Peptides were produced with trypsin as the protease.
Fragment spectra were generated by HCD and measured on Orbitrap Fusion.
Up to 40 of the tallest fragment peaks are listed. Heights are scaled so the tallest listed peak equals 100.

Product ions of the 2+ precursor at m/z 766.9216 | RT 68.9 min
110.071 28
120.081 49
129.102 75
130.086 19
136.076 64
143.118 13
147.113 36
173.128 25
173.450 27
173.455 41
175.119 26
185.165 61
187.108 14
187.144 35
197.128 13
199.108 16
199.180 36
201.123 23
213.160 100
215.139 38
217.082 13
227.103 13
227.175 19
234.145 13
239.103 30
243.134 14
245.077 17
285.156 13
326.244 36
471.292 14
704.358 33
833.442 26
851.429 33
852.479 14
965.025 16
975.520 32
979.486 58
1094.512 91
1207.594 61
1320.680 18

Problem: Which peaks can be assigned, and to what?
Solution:
- 175.12: y1 +R
- 704.36: y6
- 851.43: y7 +F
- 979.49: y9 +GA
- 1094.51: y10 +D
- 1207.59: y11 +I
- 1320.68: y12 +I
- 213.16: b2 +VL
- 326.24: b3 +I
- 185.17: a2
- 199.18: int LI-CO
- 215.14: int EL-CO
- 227.18: int LI
- 243.13: int EL
- 120.08: immonium F

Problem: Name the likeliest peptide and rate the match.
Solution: VLIIDGAFGTELER
How sure: 99%

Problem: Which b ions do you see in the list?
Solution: b2 and b3.

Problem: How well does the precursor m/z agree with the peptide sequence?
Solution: Calculated m/z 766.9196 implies an error of +2.6 ppm.